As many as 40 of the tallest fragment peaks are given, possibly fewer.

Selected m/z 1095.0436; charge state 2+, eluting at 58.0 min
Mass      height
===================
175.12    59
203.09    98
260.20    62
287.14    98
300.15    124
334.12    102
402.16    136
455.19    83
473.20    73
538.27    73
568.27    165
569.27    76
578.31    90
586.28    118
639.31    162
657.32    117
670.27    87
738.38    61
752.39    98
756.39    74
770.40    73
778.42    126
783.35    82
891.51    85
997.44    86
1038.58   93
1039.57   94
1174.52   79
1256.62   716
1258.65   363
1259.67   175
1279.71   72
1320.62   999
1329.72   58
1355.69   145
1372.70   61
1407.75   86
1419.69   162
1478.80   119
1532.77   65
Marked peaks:
175.12	y1 +R
578.31	y5
778.42	y7 +SL
891.51	y8 +L
1038.58	y9 +F
1279.71	y11 +QL
1407.75	y12 +Q
1478.80	y13 +A
1039.57	y9 isotope
Putative IDs:
- YSNNTMAQQLFLSLGAQFR | 90%
Modifications: none
Molecular formula: C97H149N27O29S
Monoisotopic mass: 2188.0735 Da
Error: -0.4 ppm
Explained intensity: 14%
Bond coverage: 8 of 18
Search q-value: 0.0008

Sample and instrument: Digest: trypsin. Data were collected on Q Exactive.